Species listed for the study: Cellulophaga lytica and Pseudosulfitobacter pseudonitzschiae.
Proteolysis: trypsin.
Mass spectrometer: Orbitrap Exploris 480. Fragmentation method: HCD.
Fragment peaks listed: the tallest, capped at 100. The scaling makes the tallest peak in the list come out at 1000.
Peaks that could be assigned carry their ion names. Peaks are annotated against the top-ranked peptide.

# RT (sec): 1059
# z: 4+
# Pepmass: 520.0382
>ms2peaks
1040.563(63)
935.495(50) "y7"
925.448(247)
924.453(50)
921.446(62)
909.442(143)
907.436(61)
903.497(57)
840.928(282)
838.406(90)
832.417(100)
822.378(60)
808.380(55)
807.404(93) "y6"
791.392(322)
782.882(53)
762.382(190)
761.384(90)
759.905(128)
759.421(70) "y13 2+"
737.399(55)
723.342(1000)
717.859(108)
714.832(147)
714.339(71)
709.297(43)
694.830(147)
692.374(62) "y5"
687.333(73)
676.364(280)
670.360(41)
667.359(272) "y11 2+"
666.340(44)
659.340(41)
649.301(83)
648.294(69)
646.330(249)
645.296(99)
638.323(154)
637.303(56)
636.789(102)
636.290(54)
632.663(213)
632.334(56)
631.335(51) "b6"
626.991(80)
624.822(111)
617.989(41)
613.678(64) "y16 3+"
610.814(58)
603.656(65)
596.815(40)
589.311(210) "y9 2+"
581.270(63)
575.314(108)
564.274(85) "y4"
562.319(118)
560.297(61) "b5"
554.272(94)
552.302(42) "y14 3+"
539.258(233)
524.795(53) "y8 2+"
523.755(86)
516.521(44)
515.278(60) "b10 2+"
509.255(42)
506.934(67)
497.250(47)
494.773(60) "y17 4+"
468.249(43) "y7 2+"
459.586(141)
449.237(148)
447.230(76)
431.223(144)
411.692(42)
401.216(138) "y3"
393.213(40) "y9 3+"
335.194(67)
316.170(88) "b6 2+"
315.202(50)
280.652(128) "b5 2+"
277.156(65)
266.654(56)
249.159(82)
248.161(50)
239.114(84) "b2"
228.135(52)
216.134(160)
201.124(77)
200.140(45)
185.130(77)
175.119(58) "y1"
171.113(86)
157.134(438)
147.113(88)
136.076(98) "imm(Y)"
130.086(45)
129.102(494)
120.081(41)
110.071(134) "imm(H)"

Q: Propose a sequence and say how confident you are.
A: THLAHAIGVEIKDKYPER
Probability: 99%
Probably co-isolated: AISKVFGEHAHNININSTK/4 at m/z 520.78, with y1 147.113, b2 185.130, y2 248.161, y3 335.194, y4 449.237, y5 562.319, y6 676.364, y8 903.497